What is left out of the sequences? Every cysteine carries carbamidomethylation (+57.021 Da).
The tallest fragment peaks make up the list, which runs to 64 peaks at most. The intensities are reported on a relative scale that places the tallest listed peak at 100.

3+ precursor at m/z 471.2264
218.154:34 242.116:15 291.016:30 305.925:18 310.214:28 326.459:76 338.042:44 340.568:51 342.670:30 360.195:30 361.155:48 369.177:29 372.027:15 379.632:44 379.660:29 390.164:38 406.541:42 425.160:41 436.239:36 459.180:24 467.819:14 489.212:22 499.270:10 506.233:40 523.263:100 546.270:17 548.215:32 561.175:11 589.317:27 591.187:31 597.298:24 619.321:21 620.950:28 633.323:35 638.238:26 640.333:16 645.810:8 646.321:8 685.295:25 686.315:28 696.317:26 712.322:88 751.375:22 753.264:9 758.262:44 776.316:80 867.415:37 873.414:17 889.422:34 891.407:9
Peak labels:
m/z 360.195: y3 +QGR
m/z 523.263: y4 +Y
m/z 751.375: y6 +DL
m/z 546.270: b4
m/z 776.316: b6 +DD
m/z 889.422: b7 +L
m/z 506.233: y4-17
m/z 619.321: y5-17
m/z 597.298: b5-64
m/z 712.322: b6-64
m/z 379.660: b6-18^2
Top hit: M[Oxidation]RELDDLYQGR
Certainty: 0.99
Modifications: oxidation on M1; Calculated mass: 1410.6562 Da; Bond coverage: 5 of 10; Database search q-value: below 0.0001; Protein's organism: Caulobacter vibrioides; Residues whose order the peaks leave open: M1-L4, Q9-R11

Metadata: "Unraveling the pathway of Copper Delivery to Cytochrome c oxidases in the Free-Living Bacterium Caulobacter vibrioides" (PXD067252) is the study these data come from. The sample comes from Caulobacter vibrioides NA1000. Sample details: strain: NA1000; material: whole cells. The enzyme used for digestion was trypsin. Instrument | timsTOF Pro.